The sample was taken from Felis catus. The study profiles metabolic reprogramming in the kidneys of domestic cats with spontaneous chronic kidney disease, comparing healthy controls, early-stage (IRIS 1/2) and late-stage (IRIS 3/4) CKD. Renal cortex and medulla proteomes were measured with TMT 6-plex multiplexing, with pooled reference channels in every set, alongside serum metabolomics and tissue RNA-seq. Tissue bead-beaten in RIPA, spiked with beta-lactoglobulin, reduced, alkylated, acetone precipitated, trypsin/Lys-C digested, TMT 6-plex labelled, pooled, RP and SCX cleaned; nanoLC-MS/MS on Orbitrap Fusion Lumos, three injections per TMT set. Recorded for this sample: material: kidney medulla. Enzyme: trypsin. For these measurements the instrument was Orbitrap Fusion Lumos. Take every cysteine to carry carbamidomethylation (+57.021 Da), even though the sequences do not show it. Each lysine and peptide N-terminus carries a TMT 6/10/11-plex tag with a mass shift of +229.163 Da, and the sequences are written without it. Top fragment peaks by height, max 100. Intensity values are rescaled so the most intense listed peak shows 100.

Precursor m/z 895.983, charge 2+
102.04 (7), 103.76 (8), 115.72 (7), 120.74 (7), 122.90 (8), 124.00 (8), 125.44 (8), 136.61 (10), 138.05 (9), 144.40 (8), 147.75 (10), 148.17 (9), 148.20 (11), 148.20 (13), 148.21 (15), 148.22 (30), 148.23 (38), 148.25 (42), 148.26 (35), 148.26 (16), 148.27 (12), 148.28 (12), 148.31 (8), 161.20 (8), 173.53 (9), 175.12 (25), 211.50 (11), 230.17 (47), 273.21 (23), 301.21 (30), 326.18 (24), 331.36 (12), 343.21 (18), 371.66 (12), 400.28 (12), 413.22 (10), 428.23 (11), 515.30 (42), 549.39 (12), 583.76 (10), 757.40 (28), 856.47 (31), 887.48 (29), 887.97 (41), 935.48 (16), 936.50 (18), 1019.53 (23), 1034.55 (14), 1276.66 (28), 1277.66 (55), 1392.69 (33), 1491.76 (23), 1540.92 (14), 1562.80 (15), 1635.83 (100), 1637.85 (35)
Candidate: AVDNQVYVATASPAR
Confidence in the match: 99%
PTMs: only the fixed ones; Chemical formula: C75[13C]4H128N21[15N]O25; Share of listed intensity explained: 36%; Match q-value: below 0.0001; Protein: Omega-amidase NIT2 (NIT2, A0ABI7X7W6)
Peak labels:
| m/z | ion |
|---|---|
| 230.17 | intact tag |
| 515.30 | b3+ |
| 856.47 | b6+ |
| 301.21 | b1+ |
| 887.48 | precursor-NH3++ |
| 1276.66 | y12+ |
| 757.40 | b5+ |
| 175.12 | y1+ |
| 326.18 | y3-NH3+ |
| 273.21 | a1+ |
| 1019.53 | b7+ |
| 936.50 | y9+ isotope |
| 343.21 | y3+ |
| 935.48 | y9+ |
| 1034.55 | y10+ |
| 400.28 | b2+ |
| 413.22 | y4-NH3+ |